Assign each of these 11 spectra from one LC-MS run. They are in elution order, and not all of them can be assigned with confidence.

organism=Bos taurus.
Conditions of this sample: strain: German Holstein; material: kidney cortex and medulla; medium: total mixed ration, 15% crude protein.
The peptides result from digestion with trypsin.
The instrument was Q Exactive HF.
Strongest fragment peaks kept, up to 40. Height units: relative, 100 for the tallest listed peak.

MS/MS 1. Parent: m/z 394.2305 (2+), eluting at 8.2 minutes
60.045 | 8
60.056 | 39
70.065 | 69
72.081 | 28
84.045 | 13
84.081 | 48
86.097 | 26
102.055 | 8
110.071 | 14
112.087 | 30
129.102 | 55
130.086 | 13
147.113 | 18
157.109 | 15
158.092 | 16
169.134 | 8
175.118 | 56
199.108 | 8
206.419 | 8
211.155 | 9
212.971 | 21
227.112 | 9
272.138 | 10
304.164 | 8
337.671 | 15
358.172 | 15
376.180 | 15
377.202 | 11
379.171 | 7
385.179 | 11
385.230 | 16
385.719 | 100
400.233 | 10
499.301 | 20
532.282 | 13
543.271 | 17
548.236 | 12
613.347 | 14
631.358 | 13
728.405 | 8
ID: RVSGVNR
ID confidence: very strong, 98%
Share of listed intensity explained: 44%
Annotation:
mz,ion
385.719,precursor-NH3^2+
175.118,y1
112.087,R-NH3 immonium
72.081,V immonium
499.301,b5
385.230,precursor-H2O^2+
158.092,y1-NH3
358.172,int SGVN
157.109,y1-H2O
613.347,b6
532.282,y5
631.358,y6
272.138,y2-NH3
400.233,b4
60.045,S immonium

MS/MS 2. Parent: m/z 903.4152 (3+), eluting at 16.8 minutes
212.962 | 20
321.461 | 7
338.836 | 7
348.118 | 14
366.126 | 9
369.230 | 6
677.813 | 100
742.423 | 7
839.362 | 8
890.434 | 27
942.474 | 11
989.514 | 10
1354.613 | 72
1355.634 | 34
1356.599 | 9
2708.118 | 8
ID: KEVYSFGEMPWDPELM(+15.99)QIC(+71.04)YR
ID confidence: weak, 50%
Other contenders: KEVYSFGEMPWPDELM(+15.99)QIC(+71.04)YR [very weak, 10%]
These differ by one swap of neighbours.
Annotation under the best match:
mz,ion
677.813,b11^2+
1354.613,b11
839.362,b14-H2O^2+

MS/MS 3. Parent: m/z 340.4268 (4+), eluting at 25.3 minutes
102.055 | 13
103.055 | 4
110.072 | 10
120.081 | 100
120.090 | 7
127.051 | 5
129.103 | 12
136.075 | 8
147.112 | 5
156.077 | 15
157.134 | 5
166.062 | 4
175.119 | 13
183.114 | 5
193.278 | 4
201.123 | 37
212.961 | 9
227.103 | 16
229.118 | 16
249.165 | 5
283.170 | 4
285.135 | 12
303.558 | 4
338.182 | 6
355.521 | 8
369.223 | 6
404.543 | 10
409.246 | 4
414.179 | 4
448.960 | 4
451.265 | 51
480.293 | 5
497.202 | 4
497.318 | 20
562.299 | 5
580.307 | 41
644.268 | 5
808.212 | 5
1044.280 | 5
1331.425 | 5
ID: TVHWGTPSAFQK
ID confidence: strong, 90%
Share of listed intensity explained: 44%
Annotation:
mz,ion
120.081,F immonium
580.307,y5
201.123,b2
129.103,y1-H2O
110.072,H immonium
338.182,b3
183.114,b2-H2O
147.112,y1
562.299,y5-H2O

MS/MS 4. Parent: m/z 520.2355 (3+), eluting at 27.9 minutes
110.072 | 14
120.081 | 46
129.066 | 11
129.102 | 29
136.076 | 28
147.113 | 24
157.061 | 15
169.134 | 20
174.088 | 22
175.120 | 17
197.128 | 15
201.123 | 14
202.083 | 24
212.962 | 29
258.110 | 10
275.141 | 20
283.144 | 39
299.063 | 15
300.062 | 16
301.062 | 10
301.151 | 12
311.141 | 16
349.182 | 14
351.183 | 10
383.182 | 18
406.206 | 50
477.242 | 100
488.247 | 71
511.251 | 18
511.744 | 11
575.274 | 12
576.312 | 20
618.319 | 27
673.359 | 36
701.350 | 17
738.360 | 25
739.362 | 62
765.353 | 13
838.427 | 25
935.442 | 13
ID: FYEQM(+15.99)NGPVAGSSR
ID confidence: very strong, 99%
Share of listed intensity explained: 37%
Annotation:
mz,ion
477.242,y5
406.206,y4
120.081,F immonium
283.144,a2
673.359,y7
136.076,Y immonium
576.312,y6
175.120,y1
311.141,b2
349.182,y3

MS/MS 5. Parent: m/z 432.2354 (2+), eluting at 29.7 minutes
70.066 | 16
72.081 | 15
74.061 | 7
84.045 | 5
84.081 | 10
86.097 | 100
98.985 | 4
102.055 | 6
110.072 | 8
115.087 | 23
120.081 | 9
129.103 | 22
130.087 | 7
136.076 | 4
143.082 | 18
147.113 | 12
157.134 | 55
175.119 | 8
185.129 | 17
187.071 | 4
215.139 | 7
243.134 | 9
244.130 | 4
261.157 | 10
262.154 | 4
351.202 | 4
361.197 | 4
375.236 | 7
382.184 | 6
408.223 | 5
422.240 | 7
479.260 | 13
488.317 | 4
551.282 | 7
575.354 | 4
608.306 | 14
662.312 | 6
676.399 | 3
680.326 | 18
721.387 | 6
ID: AAIEAFNK
ID confidence: very strong, 99%
Share of listed intensity explained: 58%
Annotation:
mz,ion
86.097,L/I immonium
115.087,a2
129.103,y1-H2O
143.082,b2
608.306,y5
479.260,y4
147.113,y1
261.157,y2
84.081,K-NH3 immonium
120.081,F immonium
243.134,int IE
215.139,int IE-CO
130.087,y1-NH3
721.387,y6
102.055,E immonium
84.045,E-H2O immonium
408.223,y3
244.130,y2-NH3
361.197,y6^2+
Further peaks fit a co-eluting peptide: ALEEAGFK (2+, m/z 432.73): b2 185.129, y3 351.202, y4 422.240, y5 551.282, y6 680.326

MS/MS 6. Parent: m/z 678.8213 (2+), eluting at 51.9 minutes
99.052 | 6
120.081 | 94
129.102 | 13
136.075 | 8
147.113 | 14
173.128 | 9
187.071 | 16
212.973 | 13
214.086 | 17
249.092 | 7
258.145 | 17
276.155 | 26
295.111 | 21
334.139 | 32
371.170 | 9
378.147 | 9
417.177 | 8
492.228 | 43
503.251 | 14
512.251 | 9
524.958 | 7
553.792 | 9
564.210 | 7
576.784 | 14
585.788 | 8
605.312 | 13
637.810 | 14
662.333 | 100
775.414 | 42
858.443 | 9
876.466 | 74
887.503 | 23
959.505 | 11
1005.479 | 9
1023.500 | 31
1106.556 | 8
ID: ADFM(+15.99)TLGLSEEK
ID confidence: very strong, 99%
Share of listed intensity explained: 82%
Annotation:
mz,ion
662.333,y6
120.081,F immonium
876.466,y8
492.228,y4
775.414,y7
334.139,b3
1023.500,y9
276.155,y2
295.111,int FM(+15.99)
258.145,y2-H2O
187.071,b2
576.784,y10-H2O^2+
147.113,y1
503.251,y9-H2O^2+
605.312,y5
129.102,y1-H2O
959.505,y9-CH4SO
512.251,y9^2+
553.792,y10-CH4SO^2+
585.788,y10^2+
417.177,b4-CH4SO
249.092,int M(+15.99)T
564.210,b5-H2O

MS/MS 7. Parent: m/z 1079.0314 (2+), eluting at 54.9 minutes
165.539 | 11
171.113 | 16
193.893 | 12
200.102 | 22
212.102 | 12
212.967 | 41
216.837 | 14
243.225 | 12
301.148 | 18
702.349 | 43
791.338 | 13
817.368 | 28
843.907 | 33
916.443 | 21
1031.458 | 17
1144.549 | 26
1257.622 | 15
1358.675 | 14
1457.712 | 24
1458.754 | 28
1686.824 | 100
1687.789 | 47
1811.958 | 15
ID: AVAQTPGC(+71.04)TLLDVDAGPSTNR
ID confidence: strong, 90%
Share of listed intensity explained: 61%
Annotation:
mz,ion
1686.824,y16
702.349,y7
843.907,y16^2+
817.368,y8
1144.549,y11
200.102,int AQ
916.443,y9
301.148,int AQT
1031.458,y10
171.113,b2
1257.622,y12
1358.675,y13

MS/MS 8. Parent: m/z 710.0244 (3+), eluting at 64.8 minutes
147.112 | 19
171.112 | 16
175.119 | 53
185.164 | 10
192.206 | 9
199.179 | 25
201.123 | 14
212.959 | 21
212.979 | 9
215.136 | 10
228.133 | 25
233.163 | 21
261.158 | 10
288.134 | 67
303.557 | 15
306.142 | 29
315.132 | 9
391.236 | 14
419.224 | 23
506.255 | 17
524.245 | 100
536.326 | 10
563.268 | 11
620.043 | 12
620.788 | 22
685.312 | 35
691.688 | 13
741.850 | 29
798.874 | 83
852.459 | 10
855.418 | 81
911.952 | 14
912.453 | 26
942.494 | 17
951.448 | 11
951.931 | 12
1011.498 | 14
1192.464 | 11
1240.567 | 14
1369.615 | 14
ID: GTFLINLEGGDIREESSYK
ID confidence: strong, 90%
Share of listed intensity explained: 57%
Annotation:
mz,ion
798.874,y14^2+
855.418,y15^2+
288.134,b3-H2O
685.312,y12^2+
741.850,y13^2+
306.142,b3
912.453,y16^2+ 13C
228.133,int IN
419.224,b4
620.788,y11^2+
233.163,int FL-CO
147.112,y1
506.255,y8^2+
1369.615,y12
1011.498,y8
1240.567,y11
911.952,y16^2+
261.158,int FL

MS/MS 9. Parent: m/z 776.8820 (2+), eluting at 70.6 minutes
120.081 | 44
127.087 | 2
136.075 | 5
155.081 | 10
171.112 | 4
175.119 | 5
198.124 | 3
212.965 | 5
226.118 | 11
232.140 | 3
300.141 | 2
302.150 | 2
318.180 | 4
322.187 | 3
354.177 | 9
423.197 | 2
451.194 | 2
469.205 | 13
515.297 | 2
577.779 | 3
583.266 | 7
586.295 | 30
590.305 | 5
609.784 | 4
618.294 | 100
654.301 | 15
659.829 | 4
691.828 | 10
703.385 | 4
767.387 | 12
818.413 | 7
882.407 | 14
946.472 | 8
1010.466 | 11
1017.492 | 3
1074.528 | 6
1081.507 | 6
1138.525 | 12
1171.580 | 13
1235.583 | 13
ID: LGFPGAQDLANM(+15.99)FR
ID confidence: very strong, 99%
Share of listed intensity explained: 93%
Annotation:
mz,ion
618.294,y11^2+
120.081,F immonium
586.295,y11-CH4SO^2+
654.301,y5
882.407,y7
1235.583,y11
469.205,int PGAQD
1171.580,y11-CH4SO
767.387,y6
1138.525,y10
1010.466,y8
226.118,int PGA
691.828,y12^2+
155.081,int PG
354.177,int PGAQ
946.472,y8-CH4SO
818.413,y7-CH4SO
583.266,y4
1074.528,y10-CH4SO
1081.507,y9
590.305,y5-CH4SO
175.119,y1
703.385,y6-CH4SO
659.829,y12-CH4SO^2+
609.784,y11-NH3^2+
318.180,b3
171.112,b2
322.187,y2
127.087,int PG-CO
302.150,int GFP

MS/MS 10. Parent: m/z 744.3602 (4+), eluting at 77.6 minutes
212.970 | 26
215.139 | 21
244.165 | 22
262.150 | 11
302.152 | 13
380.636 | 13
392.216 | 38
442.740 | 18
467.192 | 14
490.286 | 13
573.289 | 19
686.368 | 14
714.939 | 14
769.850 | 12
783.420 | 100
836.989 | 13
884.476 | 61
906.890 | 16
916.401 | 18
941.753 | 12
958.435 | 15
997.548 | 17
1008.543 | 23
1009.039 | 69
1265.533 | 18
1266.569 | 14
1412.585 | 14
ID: ATFM(+15.99)VGSYGPRPEEYEFLTPIEEAPK
ID confidence: strong, 90%
Share of listed intensity explained: 59%
Annotation:
mz,ion
783.420,y7
884.476,y8
392.216,y7^2+
244.165,y2
215.139,int LT
573.289,y5
442.740,y8^2+
997.548,y9
906.890,b16-H2O^2+
467.192,b4
686.368,y6
490.286,y9-H2O^2+
302.152,b3-H2O
769.850,b14^2+

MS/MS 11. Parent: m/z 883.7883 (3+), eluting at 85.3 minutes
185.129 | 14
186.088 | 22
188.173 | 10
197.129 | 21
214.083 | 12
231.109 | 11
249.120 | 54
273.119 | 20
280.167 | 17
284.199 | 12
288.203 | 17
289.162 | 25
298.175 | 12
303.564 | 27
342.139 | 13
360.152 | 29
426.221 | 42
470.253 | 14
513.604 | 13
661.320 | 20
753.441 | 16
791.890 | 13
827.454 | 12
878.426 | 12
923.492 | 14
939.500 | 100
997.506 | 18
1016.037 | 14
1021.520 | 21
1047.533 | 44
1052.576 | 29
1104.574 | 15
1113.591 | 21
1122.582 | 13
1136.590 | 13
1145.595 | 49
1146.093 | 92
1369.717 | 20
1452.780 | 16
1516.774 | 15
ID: SSGQPVTFTDIFGM(+15.99)LIGETLIHNR
ID confidence: strong, 90%
Share of listed intensity explained: 71%
Annotation:
mz,ion
939.500,y8
1146.093,y20^2+ 13C
1145.595,y20^2+
1047.533,y18^2+
426.221,y3
360.152,b4
1052.576,y9
289.162,y2
186.088,int GQ
197.129,int PV
1113.591,y20-CH4SO^2+
273.119,int SGQ
1369.717,y12
661.320,int PVTFTD
280.167,int PVT-H2O
753.441,y6
1516.774,y13
923.492,y16^2+
470.253,y8^2+
1136.590,y20-H2O^2+
342.139,b4-H2O
214.083,b3-H2O
284.199,int LIG
298.175,int PVT